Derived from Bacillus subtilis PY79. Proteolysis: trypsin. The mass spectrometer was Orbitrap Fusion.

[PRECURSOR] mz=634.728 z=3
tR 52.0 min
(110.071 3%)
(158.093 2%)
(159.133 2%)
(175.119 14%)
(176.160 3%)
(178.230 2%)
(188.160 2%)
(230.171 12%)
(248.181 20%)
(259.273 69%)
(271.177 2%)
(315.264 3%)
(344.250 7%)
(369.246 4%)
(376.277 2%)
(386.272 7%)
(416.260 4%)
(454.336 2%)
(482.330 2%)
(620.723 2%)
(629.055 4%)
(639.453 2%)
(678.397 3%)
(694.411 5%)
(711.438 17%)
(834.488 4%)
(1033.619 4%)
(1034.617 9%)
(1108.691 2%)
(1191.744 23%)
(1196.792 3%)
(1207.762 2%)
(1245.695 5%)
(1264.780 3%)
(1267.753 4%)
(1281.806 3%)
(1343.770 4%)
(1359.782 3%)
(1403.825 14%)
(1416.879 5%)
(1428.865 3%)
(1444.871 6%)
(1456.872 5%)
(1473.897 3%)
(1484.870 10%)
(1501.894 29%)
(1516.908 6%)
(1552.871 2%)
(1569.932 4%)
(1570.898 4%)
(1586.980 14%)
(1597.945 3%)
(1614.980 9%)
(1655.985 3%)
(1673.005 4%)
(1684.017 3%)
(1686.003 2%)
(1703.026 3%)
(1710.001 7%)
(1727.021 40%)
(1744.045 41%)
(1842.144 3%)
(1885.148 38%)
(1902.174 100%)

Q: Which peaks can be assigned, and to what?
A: 175.119 is y_1; 678.397 is y_6; 834.488 is y_8; 1191.744 is y_9; 1403.825 is y_11; 1516.908 is y_12; 386.272 is b_1; 711.438 is b_4; 1281.806 is b_8; 1444.871 is b_9; 1501.894 is b_10; 1614.980 is b_11; 158.093 is y_1-17; 271.177 is y_2-17; 482.330 is b_2-17; 694.411 is b_4-17; 1108.691 is b_6-17; 1207.762 is b_7-17; 1264.780 is b_8-17; 1484.870 is b_10-17; 1597.945 is b_11-17; 1416.879 is a_9; 1473.897 is a_10; 1586.980 is a_11; 629.055 is p-17^3; 1902.174 is p; 230.171 is cleaved tag

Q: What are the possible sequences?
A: (+229.16)-RIPDK(+229.16)GVGYGILR (confidence 99%)

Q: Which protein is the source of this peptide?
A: Surfactin synthase subunit 2 (srfAB, Q04747), residues 3438 to 3450.

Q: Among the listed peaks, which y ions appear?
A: y1, y6, y8, y9, y11 and y12.